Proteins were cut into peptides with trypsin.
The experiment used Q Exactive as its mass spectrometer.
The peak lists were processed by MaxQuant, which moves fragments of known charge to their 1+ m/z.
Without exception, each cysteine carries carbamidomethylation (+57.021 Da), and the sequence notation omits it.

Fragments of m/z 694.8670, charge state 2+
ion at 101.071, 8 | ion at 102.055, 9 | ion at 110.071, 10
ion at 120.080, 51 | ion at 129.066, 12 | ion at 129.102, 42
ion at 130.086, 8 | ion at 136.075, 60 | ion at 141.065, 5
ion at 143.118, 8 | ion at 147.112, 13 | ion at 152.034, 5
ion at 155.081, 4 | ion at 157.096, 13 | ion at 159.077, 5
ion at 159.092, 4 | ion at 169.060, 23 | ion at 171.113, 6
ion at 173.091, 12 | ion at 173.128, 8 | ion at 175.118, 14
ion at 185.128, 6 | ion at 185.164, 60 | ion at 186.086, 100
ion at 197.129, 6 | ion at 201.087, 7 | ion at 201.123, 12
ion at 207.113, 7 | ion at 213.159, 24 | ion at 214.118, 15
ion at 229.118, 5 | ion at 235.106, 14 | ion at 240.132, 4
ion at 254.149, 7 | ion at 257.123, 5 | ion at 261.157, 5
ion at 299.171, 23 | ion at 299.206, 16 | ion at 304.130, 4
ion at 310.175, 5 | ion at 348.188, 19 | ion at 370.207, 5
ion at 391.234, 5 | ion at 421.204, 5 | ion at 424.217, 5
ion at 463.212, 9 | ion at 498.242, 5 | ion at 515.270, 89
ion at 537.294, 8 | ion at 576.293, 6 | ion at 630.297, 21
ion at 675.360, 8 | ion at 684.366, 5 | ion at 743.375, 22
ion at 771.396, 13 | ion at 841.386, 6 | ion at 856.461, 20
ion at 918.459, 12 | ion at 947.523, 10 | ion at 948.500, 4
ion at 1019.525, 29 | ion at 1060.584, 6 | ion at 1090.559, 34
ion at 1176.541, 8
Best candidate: GQIAYLIDGPWR
Reliability: 99%
Formula: C65H97N17O17 | Calculated monoisotopic mass: 1387.7248 Da | Explained intensity: 52% | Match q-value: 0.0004 | Measured neutral mass: 1387.719 Da
Peak annotations:
ion at 101.071, 8 [Imm-Q] | ion at 102.055, 9 [none] | ion at 110.071, 10 [none]
ion at 120.080, 51 [none] | ion at 129.066, 12 [none] | ion at 129.102, 42 [none]
ion at 130.086, 8 [none] | ion at 136.075, 60 [Imm-Y] | ion at 141.065, 5 [none]
ion at 143.118, 8 [none] | ion at 147.112, 13 [none] | ion at 152.034, 5 [none]
ion at 155.081, 4 [internal GP] | ion at 157.096, 13 [none] | ion at 159.077, 5 [none]
ion at 159.092, 4 [Imm-W] | ion at 169.060, 23 [b2-17] | ion at 171.113, 6 [none]
ion at 173.091, 12 [none] | ion at 173.128, 8 [none] | ion at 175.118, 14 [y1]
ion at 185.128, 6 [internal IA] | ion at 185.164, 60 [none] | ion at 186.086, 100 [b2]
ion at 197.129, 6 [none] | ion at 201.087, 7 [none] | ion at 201.123, 12 [internal ID-28]
ion at 207.113, 7 [internal AY-28] | ion at 213.159, 24 [none] | ion at 214.118, 15 [none]
ion at 229.118, 5 [internal ID] | ion at 235.106, 14 [internal AY] | ion at 240.132, 4 [none]
ion at 254.149, 7 [none] | ion at 257.123, 5 [none] | ion at 261.157, 5 [none]
ion at 299.171, 23 [b3] | ion at 299.206, 16 [none] | ion at 304.130, 4 [none]
ion at 310.175, 5 [none] | ion at 348.188, 19 [internal IAY] | ion at 370.207, 5 [b4]
ion at 391.234, 5 [none] | ion at 421.204, 5 [none] | ion at 424.217, 5 [none]
ion at 463.212, 9 [none] | ion at 498.242, 5 [y4-17] | ion at 515.270, 89 [y4]
ion at 537.294, 8 [none] | ion at 576.293, 6 [none] | ion at 630.297, 21 [y5]
ion at 675.360, 8 [none] | ion at 684.366, 5 [none] | ion at 743.375, 22 [y6]
ion at 771.396, 13 [none] | ion at 841.386, 6 [none] | ion at 856.461, 20 [y7]
ion at 918.459, 12 [none] | ion at 947.523, 10 [none] | ion at 948.500, 4 [none]
ion at 1019.525, 29 [y8] | ion at 1060.584, 6 [none] | ion at 1090.559, 34 [y9]
ion at 1176.541, 8 [none]